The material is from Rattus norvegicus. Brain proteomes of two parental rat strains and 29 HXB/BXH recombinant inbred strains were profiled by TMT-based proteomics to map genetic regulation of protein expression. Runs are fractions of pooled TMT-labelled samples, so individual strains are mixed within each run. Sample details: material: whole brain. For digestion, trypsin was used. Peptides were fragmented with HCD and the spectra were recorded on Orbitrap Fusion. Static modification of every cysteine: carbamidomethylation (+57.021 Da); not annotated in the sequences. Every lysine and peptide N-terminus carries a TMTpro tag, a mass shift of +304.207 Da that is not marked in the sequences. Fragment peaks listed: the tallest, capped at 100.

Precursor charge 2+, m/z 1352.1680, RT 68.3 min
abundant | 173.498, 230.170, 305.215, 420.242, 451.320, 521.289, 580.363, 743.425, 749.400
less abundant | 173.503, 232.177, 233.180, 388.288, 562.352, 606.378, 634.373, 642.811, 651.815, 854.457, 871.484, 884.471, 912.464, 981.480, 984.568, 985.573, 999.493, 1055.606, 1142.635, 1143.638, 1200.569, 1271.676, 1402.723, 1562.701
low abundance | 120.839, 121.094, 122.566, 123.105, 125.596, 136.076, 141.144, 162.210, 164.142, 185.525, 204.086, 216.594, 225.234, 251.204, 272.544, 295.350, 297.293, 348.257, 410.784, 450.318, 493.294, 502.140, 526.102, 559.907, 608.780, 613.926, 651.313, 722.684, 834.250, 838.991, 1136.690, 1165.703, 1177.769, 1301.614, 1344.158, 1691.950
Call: DTLDYSSNTMESALQYEK
Probability correct: 0.99
Modifications: only the fixed ones | Monoisotopic mass: 2702.3242 Da | Cleavages seen: 16 of 17 | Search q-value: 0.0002
Assignments: 749.400 b4+, 451.320 y1+, 420.242 b1+, 743.425 y3+, 580.363 y2+, 521.289 b2+, 305.215 tag ion, 634.373 b3+, 871.484 y4+, 912.464 b5+, 985.573 y5+ M+1, 1200.569 b8+, 999.493 b6+, 984.568 y5+, 606.378 a3+, 1055.606 y6+, 1271.676 y8+, 854.457 y4-NH3+, 1142.635 y7+, 884.471 a5+, 1402.723 y9+, 981.480 b6-H2O+, 562.352 y2-H2O+, 493.294 a2+, 1301.614 b9+, 136.076 imm(Y)